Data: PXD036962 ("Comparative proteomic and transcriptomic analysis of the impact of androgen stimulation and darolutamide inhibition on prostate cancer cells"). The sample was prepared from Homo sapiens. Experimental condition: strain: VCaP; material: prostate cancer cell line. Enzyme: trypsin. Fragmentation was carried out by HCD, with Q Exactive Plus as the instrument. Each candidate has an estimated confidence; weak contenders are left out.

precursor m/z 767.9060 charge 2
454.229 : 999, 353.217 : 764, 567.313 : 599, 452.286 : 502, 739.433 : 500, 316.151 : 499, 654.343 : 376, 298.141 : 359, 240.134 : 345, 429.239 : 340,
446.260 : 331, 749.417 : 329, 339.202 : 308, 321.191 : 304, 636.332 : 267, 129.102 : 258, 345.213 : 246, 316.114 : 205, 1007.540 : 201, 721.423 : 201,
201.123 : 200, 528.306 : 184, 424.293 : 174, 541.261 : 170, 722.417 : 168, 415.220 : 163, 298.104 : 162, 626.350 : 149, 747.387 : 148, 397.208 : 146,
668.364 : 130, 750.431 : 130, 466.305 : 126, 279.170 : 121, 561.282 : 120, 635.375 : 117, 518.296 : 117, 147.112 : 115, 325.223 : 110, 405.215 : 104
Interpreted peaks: y1-H2O+ = 129.102, y1+ = 147.112, b3-H2O+ = 298.104, b3+ = 316.114, y3+ = 345.213, y4+ = 446.260, y5+ = 561.282, y7+ = 747.387, y9+ = 1007.540
Proposed peptide: EADLVFISVN[Deamidated]TPTK
Assignment confidence: firm, 99%
Alternative assignments: none close
Mods: deamidation on N10
Formula: C69H111N15O24
Bonds covered: 7 of 13